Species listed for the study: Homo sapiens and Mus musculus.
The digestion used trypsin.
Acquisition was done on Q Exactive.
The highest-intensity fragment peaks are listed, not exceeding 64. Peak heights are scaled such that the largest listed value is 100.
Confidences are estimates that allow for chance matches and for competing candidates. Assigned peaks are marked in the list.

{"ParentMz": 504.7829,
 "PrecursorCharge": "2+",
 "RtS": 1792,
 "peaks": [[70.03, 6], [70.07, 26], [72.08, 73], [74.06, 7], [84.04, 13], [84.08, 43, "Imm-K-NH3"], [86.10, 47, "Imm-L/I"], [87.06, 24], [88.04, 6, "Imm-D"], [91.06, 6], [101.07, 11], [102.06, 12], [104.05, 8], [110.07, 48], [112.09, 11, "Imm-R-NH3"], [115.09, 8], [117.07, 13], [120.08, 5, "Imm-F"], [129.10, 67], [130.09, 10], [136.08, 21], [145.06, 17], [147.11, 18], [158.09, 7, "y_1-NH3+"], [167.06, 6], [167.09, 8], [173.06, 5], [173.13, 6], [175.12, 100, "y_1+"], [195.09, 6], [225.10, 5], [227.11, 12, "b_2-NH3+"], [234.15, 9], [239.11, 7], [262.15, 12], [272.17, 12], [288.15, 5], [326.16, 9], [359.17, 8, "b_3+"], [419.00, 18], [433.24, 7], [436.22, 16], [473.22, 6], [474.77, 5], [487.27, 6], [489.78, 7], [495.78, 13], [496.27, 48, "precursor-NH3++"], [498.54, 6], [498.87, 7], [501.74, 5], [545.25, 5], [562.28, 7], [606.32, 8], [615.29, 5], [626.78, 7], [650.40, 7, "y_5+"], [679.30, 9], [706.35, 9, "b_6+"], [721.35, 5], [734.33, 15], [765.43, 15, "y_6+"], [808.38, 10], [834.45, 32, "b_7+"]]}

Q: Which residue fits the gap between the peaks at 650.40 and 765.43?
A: Observed difference: 115.03. Matching residue: aspartate (D). Residue mass: 115.03.

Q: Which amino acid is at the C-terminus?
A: That is arginine (R).

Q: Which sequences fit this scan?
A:
1) SRDSFLKR [98%]